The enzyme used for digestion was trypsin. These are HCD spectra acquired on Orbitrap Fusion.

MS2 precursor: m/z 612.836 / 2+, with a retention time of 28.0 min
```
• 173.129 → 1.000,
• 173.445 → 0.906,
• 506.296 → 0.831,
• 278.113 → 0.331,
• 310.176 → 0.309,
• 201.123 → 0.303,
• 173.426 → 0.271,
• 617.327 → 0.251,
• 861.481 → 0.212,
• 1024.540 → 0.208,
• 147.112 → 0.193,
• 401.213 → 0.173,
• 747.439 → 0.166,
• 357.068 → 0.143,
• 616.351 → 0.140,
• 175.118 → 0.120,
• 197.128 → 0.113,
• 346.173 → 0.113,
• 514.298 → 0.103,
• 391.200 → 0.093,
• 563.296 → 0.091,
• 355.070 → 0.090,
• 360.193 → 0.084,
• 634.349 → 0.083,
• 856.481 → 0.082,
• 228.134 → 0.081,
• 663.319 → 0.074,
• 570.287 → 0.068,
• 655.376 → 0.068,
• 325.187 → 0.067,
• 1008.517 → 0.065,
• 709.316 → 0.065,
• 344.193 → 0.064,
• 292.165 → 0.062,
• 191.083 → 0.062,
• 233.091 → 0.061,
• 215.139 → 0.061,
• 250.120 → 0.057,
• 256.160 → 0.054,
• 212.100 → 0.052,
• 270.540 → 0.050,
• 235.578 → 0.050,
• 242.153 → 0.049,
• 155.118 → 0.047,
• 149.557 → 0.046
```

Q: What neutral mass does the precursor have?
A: Take the m/z, subtract 1.00728, multiply what remains by 2, and you get 1223.657 Da.

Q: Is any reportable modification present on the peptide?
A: None to report.

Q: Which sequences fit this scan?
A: SLYNIQPVYK (confidence 99%)

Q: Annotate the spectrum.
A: y1 147.11, a2 173.13, int. PV 197.13, b2 201.12, int. NI 228.13, int. YN-28 250.12, int. YN 278.11, y2-18 292.17, y2 310.18, int. QPV 325.19, b3-18 346.17, int. PVY 360.19, y4 506.30, y5-17 617.33, y5 634.35, y6 747.44, y7 861.48, y8 1024.54

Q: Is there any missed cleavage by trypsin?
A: Missed sites: 0.

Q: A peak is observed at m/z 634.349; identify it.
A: At m/z 634.349 the ion is y5, which denotes the last 5 residues (QPVYK), charge 1+.